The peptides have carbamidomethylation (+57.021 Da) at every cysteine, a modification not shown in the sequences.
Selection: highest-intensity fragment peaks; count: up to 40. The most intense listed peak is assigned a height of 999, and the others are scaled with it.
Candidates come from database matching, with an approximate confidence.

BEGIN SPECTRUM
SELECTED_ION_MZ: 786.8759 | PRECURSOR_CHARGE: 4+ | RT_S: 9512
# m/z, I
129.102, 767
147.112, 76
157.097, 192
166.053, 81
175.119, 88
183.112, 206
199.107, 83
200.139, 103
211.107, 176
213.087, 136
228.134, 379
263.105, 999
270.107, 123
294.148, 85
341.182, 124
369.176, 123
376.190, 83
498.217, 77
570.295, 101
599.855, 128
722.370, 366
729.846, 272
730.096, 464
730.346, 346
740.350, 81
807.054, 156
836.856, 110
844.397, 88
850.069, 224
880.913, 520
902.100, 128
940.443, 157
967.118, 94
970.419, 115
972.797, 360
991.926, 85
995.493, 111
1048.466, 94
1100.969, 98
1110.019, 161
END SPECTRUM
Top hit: LNPDGVETVNDTKPELNVASSEGGEMERR selected as M+1 - 90%
Calculated monoisotopic mass: 3142.4837 Da
Backbone bonds with an ion: 9 of 28
Protein: Microtubule-actin cross-linking factor 1, isoforms 6/7 (MACF1, O94854)
Taxon: Homo sapiens
Precursor neutral mass: 3143.474 Da (M+1 peak)
Peak labels: y16^2 at 880.91; y27^4 iso1 at 730.10; b2 at 228.13; y27^3 at 972.80; y27^4 iso2 at 730.35; y27^4 at 729.85; y23^3 at 850.07; b2-NH3 at 211.11; y20^2 at 1110.02; y26^3 at 940.44; y22^3 at 807.05; y25^3 at 902.10; int. PDGV at 369.18; int. PDG at 270.11; y18^2 at 995.49; a2 at 200.14; y1 at 175.12; y20^3 at 740.35; int. PDGVE at 498.22

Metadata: The specimen is from Homo sapiens. Recorded for this sample: material: cell line; strain: TYKNUCP. Digest: trypsin. Fragmentation by HCD.